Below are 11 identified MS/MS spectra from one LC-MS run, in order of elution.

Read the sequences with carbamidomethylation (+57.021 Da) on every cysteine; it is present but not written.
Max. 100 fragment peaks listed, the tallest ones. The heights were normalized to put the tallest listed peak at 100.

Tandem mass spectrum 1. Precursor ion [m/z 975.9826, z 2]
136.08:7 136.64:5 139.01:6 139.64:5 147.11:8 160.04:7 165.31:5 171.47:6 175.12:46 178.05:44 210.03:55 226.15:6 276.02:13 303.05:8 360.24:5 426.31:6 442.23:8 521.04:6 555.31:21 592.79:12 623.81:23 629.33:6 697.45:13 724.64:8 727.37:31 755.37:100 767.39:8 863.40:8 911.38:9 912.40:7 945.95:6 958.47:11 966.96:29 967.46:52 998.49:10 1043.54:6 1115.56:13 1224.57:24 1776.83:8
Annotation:
y12^2+: 755.37
precursor-NH3^2+: 967.46
y1: 175.12
y5: 727.37
precursor-H2O^2+: 966.96
b11: 1224.57
b5: 555.31
y9^2+: 592.79
y7: 998.49
b4: 442.23
b7: 767.39
b15: 1776.83
y14^2+: 863.40
imm(Y): 136.08
b2: 226.15
Match: KPTDIPDADRDFYLER, probability 0.90
Mods: none | Precursor mass error: +1.2 ppm | Matched intensity: 57% | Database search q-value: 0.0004 | Residues whose order the peaks leave open: K1-P2, T3-D4, P6-D7, A8-D9, R10-D11, F12-E15

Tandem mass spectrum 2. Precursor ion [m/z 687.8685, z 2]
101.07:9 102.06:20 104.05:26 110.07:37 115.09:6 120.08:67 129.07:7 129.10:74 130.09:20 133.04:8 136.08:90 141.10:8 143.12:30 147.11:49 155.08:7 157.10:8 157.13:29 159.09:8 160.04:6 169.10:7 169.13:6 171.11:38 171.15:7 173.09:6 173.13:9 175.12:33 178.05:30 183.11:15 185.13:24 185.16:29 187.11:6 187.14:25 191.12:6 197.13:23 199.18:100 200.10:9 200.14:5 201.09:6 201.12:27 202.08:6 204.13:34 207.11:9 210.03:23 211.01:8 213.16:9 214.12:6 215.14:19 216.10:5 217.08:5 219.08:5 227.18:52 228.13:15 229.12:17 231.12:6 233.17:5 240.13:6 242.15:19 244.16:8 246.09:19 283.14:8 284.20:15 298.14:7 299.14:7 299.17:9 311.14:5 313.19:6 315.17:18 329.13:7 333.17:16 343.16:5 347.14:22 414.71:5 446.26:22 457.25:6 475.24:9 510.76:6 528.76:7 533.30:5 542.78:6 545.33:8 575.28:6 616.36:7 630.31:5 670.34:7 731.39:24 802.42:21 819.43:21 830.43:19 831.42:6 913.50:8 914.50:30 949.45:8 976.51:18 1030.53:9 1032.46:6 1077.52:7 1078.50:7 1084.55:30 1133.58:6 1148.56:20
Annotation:
a2: 199.18
y1-H2O: 129.10
b2: 227.18
y1: 147.11
y2: 204.13
y12-CH4SO: 1084.55
imm(M): 104.05
y7: 731.39
internal AGAM(ox): 347.14
y4: 446.26
y8: 802.42
y12: 1148.56
y1-NH3: 130.09
imm(E): 102.06
internal IAG: 242.15
y3-H2O: 315.17
y3: 333.17
internal AVL: 284.20
y9^2+: 475.24
internal AGA: 200.10
y9: 949.45
y5: 545.33
y11: 1077.52
y6: 616.36
y10^2+: 510.76
y2-NH3: 187.11
internal IAGA: 313.19
Match: LIAGAM(ox)ADAVLEGK, probability 0.99
Mods: oxidation on M6 | Precursor mass error: -0.0 ppm | Matched intensity: 39% | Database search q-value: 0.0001 | Residues whose order the peaks leave open: none

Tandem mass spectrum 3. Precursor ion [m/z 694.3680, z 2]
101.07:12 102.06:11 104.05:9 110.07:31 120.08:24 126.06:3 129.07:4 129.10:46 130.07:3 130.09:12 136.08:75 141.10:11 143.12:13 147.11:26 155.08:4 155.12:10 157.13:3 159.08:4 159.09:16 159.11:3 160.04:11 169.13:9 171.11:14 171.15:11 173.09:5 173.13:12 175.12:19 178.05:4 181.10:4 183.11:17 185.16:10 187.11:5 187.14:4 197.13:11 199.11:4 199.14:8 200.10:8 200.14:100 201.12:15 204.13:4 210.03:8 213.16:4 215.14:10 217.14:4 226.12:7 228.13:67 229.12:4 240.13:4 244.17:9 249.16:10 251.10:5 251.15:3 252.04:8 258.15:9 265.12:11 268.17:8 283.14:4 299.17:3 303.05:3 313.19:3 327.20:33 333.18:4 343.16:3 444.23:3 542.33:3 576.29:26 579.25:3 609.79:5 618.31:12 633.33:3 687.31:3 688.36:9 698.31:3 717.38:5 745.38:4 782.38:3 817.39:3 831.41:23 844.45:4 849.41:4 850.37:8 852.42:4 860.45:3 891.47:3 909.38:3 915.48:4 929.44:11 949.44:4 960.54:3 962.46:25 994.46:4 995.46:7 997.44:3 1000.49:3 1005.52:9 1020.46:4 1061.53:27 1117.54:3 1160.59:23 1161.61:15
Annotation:
a2: 200.14
b2: 228.13
y1-H2O: 129.10
b3: 327.20
y9: 1061.53
y1: 147.11
y8: 962.46
y10: 1160.59
y5: 618.31
y1-NH3: 130.09
imm(E): 102.06
imm(M): 104.05
y2-H2O: 258.15
y6: 717.38
internal VVMN: 444.23
internal VNE: 343.16
Match: NLVVMNVNEVEK, probability 0.99
Mods: none | Precursor mass error: +2.7 ppm | Matched intensity: 37% | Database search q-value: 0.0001 | Residues whose order the peaks leave open: N1-L2, M5-N6, N8-E11

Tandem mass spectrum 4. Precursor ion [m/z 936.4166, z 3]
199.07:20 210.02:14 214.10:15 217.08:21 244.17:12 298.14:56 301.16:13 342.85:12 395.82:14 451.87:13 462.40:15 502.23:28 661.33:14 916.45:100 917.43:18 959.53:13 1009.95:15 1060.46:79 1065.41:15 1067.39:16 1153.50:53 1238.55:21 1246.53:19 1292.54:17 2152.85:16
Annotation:
y8: 916.45
y18^2+: 1060.46
b3-H2O: 298.14
y19^2+: 1153.50
b4: 502.23
b2: 217.08
b2-H2O: 199.07
y20^2+: 1246.53
y17^2+: 1009.95
y5: 661.33
Match: DTVWWTSDEYKNDNHPASQEAWK, probability 0.90
Mods: none | Precursor mass error: +0.7 ppm | Matched intensity: 65% | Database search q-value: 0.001 | Residues whose order the peaks leave open: D1-T2, S7-H15, P16-S18, Q19-K23

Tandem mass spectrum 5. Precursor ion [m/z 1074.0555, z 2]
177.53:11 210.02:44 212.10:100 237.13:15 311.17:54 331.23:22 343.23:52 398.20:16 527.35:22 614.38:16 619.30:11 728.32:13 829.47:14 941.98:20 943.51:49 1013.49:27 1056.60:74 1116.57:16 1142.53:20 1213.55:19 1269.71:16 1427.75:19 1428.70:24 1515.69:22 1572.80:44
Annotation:
y10: 1056.60
y9: 943.51
y15: 1572.80
b14-H2O: 1515.69
y3: 331.23
y5: 527.35
y18^2+: 941.98
y12: 1269.71
internal PNVS: 398.20
y6: 614.38
a2: 237.13
y8: 829.47
Match: TYPNVSTDNVINSQSPVALK, probability 0.90
Mods: none | Precursor mass error: +2.7 ppm | Matched intensity: 45% | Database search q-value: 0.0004 | Residues whose order the peaks leave open: T1-Y2, P3-V5, S6-D8, N9-V10, S13-Q14, P16-V17, A18-K20

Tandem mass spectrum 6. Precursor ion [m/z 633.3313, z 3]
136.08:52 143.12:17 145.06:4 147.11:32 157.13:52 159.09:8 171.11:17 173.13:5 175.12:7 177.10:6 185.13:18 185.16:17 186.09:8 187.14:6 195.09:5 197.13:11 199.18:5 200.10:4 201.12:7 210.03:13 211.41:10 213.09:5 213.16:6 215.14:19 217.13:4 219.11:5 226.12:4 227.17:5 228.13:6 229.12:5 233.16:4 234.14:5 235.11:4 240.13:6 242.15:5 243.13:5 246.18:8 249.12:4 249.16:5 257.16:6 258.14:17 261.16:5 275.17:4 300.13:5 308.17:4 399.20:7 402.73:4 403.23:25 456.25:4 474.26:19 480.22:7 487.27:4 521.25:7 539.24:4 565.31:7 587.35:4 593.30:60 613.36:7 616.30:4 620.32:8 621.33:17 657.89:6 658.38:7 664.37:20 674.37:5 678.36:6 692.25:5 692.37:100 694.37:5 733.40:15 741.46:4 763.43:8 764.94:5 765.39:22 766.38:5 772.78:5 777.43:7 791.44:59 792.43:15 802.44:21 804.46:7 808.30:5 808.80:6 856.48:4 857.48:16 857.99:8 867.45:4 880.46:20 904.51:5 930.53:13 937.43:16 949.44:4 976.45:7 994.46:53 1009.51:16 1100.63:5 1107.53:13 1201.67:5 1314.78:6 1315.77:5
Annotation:
b7: 692.37
b6: 593.30
b8: 791.44
y11: 994.46
y1: 147.11
y4: 403.23
y8: 765.39
a7: 664.37
y5: 474.26
y6: 621.33
internal GI: 171.11
internal LV-CO: 185.16
internal GI-CO: 143.12
y2-NH3: 258.14
y10: 937.43
y12: 1107.53
internal ID-CO: 201.12
b5: 480.22
y11-H2O: 976.45
a6: 565.31
internal IGG: 228.13
y2-H2O: 257.16
internal LV: 213.16
b2: 195.09
b7-H2O: 674.37
b9: 904.51
internal FA: 219.11
internal ID: 229.12
y2: 275.17
internal SF: 235.11
b3: 308.17
internal AQ: 200.10
internal GS: 145.06
Match: HGIDGLVVIGGDGSFAGAQK, probability 0.99
Mods: none | Precursor mass error: +1.4 ppm | Matched intensity: 51% | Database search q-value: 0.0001 | Residues whose order the peaks leave open: H1-G2, D4-G5, G11-D12, G13-S14, G17-A18

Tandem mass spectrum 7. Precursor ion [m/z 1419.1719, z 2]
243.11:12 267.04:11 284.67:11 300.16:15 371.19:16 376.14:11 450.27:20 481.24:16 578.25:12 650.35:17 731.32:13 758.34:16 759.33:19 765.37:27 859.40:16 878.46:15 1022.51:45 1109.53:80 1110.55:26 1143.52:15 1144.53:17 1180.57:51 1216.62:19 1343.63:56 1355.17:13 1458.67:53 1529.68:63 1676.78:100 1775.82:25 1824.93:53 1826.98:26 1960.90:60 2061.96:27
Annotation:
y16: 1676.78
y11: 1109.53
y15: 1529.68
y19: 1960.90
y13: 1343.63
y14: 1458.67
y12: 1180.57
y10: 1022.51
y7: 765.37
y20: 2061.96
y17: 1775.82
y4: 450.27
b7-NH3: 759.33
b11-NH3: 1144.53
y6: 650.35
b5-H2O: 481.24
b8-H2O: 859.40
b4: 371.19
b7-H2O: 758.34
b11-H2O: 1143.52
y8: 878.46
b3: 300.16
internal QN: 243.11
Match: EGLAQNYTGQVFADYASGSLDEAGFVK, probability 0.99
Mods: none | Precursor mass error: +3.6 ppm | Matched intensity: 80% | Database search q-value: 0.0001 | Residues whose order the peaks leave open: E1-L3, Q5-Y7, G9-Q10, G18-S19, E22-A23, G24-K27

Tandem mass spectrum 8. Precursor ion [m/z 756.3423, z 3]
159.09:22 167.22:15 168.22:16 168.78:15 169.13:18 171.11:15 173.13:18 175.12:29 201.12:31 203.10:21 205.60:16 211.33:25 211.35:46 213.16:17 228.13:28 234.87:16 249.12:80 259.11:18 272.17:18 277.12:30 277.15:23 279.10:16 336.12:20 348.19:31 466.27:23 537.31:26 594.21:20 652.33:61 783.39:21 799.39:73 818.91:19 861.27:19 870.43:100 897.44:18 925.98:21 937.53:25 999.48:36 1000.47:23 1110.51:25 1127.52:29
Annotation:
y8: 870.43
a2: 249.12
y7: 799.39
y6: 652.33
y9: 999.48
b2: 277.12
y10: 1127.52
internal LN: 228.13
y5: 537.31
y10-NH3: 1110.51
y4: 466.27
internal YDG: 336.12
b5-H2O: 594.21
b2-H2O: 259.11
internal YD: 279.10
internal GL: 171.11
Match: EFYDGLNSDVQEAFDAYGVK, probability 0.90
Mods: none | Precursor mass error: -0.7 ppm | Matched intensity: 53% | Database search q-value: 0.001 | Residues whose order the peaks leave open: E1-F2, Y3-V10, Y17-K20

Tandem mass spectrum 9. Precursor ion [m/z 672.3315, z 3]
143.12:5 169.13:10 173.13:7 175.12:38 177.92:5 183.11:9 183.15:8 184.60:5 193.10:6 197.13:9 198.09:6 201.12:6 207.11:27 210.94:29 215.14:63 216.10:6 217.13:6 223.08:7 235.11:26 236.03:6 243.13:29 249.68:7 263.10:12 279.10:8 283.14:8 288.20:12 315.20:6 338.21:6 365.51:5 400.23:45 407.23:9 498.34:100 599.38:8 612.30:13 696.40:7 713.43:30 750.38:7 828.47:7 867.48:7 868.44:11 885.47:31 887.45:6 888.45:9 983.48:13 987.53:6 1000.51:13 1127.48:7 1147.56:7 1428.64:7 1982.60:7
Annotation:
y4: 498.34
a2: 215.14
y1: 175.12
y8: 885.47
y6: 713.43
b2: 243.13
internal SF-CO: 207.11
internal SF: 235.11
y9: 1000.51
y9-NH3: 983.48
internal DF: 263.10
y2: 288.20
y8-NH3: 868.44
internal LS-H2O: 183.11
internal YD: 279.10
y5: 599.38
y6-NH3: 696.40
y4^2+: 249.68
y10: 1147.56
y7: 828.47
internal LS-CO: 173.13
y8-H2O: 867.48
internal LS: 201.12
b3-H2O: 338.21
internal NT-H2O: 198.09
internal NT: 216.10
Match: ELLSFYDFDGDNTPIIR, probability 0.99
Mods: none | Precursor mass error: +2.1 ppm | Matched intensity: 68% | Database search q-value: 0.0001 | Residues whose order the peaks leave open: E1-L2, L3-D7, P14-I15

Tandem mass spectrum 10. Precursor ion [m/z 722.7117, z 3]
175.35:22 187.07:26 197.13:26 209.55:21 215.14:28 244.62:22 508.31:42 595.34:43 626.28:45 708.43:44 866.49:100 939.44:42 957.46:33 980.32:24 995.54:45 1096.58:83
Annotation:
y8: 866.49
y10: 1096.58
y9: 995.54
b6-H2O: 626.28
y6: 708.43
y5: 595.34
y4: 508.31
b9-H2O: 939.44
b9: 957.46
internal LT: 215.14
internal EG: 187.07
internal LT-H2O: 197.13
Match: QEGDLTLAEITESAISFLTK, probability 0.90
Mods: none | Precursor mass error: +1.3 ppm | Matched intensity: 86% | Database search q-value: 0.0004 | Residues whose order the peaks leave open: Q1-E9, S13-A14, F17-K20

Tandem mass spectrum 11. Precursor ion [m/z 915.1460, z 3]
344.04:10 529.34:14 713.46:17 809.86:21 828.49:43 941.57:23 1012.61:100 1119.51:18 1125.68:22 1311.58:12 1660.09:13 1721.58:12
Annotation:
y9: 1012.61
y7: 828.49
y8: 941.57
y10: 1125.68
b10: 1119.51
y6: 713.46
y4: 529.34
Match: IPTDIYESAEEGANQIALDIAQLIR, probability 0.90
Mods: none | Precursor mass error: +3.1 ppm | Matched intensity: 78% | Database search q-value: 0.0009 | Residues whose order the peaks leave open: I1-E10, E11-Q15, I20-A21, Q22-R25

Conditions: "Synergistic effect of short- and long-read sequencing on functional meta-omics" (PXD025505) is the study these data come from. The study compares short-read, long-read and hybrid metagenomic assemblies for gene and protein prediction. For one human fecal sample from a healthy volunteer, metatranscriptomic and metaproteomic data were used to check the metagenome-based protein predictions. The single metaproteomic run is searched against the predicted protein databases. Sample conditions: organism: human gut metagenome; material: feces; clinical group: healthy; extract: protein fraction from sequential DNA/RNA/protein extraction, in-gel tryptic digest. The enzyme used for digestion was trypsin. Source instrument: Q Exactive HF.